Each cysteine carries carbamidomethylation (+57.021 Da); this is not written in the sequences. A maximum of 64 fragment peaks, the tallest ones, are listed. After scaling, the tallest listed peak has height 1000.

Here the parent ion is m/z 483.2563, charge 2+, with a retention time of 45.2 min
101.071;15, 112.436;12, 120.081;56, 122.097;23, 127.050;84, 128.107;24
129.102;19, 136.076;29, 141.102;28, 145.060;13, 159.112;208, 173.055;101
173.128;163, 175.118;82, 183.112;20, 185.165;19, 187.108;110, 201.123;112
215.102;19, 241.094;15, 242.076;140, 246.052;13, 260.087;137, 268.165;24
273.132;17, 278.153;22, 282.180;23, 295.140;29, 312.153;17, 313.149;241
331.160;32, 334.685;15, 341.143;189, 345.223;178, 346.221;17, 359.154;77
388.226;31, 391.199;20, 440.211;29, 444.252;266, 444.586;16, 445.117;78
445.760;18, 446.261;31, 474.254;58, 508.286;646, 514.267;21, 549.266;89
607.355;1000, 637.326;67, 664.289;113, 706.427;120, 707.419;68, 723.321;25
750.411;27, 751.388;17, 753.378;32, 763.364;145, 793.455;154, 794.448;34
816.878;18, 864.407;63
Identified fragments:
175.118 y1
345.223 y3
508.286 y4
607.355 y5
706.427 y6
793.455 y7
173.055 b2
260.087 b3
359.154 b4
388.226 y7-H2O++
242.076 b3-H2O
341.143 b4-H2O
440.211 b5-H2O
145.060 a2
331.160 a4
474.254 precursor-H2O++
159.112 internal SV-CO
187.108 internal SV
136.076 imm(Y)
Matches:
1) GDSVVYGLR [0.99]
Formula: C42H68N12O14
Cleavages seen: 6 of 8
Source protein: Osteopontin (SPP1, P10451)
Position in protein: 160-168
Taxon: Homo sapiens
Order taken from the database: G1-D2, G7-L8

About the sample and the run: The origin of the sample is Homo sapiens. Protease used: trypsin. MS instrument: Q Exactive | fragmentation: HCD.